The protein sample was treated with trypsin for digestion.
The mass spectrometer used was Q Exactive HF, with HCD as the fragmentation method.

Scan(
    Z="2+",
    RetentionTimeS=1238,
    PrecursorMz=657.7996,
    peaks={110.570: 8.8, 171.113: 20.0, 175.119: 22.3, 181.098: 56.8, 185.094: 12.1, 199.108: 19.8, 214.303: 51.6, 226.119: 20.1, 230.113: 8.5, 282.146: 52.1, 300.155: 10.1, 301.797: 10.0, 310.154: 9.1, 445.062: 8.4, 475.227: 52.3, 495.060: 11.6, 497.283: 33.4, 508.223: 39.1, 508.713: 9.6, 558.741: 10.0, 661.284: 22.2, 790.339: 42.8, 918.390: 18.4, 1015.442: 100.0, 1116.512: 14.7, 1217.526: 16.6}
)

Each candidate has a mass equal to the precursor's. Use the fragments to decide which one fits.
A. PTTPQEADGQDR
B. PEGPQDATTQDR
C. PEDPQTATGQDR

A fits best.

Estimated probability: 0.99
Explained peaks: 171.113 a2+, 175.119 y1+, 181.098 b2-H2O+, 199.108 b2+, 226.119 int PQ, 282.146 b3-H2O+, 300.155 b3+, 475.227 y4+, 508.223 y9++, 558.741 y10++, 661.284 y6+, 790.339 y7+, 918.390 y8+, 1015.442 y9+, 1116.512 y10+, 1217.526 y11+